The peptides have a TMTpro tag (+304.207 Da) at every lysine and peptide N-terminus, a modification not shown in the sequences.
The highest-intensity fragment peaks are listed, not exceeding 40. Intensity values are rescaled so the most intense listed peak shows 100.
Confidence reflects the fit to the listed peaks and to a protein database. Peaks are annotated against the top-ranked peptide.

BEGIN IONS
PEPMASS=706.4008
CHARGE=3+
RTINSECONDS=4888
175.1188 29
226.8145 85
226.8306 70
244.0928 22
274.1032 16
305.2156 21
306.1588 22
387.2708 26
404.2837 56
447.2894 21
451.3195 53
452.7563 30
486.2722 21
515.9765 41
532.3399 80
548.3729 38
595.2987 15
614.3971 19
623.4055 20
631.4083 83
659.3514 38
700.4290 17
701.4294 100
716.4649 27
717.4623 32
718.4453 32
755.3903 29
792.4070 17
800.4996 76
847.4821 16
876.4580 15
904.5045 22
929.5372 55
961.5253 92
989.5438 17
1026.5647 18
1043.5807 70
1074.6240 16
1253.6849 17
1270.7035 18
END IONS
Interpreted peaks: 175.1188: y1; 387.2708: y3; 614.3971: y5; 701.4294: y6; 800.4996: y7; 929.5372: y8; 1043.5807: y9; 1270.7035: y12; 404.2837: b1; 532.3399: b2; 631.4083: b3; 718.4453: b4; 847.4821: b5; 904.5045: b6; 961.5253: b7; 1026.5647: y9-NH3; 1253.6849: y12-NH3; 700.4290: b4-H2O; 244.0928: NE internal; 274.1032: SEG internal; 305.2156: cleaved tag
Proposed peptide: VQVSEGGLNEVSNILVR
Estimated probability: 0.99
Modifications: only the fixed ones
Elemental formula: C85[13C]7H158N24[15N]2O30
Theoretical neutral mass: 2116.1813 Da
Precursor mass error: -0.3 ppm
Share of listed intensity explained: 59%
Backbone bonds with an ion: 14 of 16
Neutral mass: 2116.181 Da
Peptide ends: one end was not made by the enzyme
Order taken from the database: N13-I14, L15-V16

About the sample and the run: The peptides come from proteins digested with trypsin. For these measurements the instrument was Orbitrap Fusion Lumos.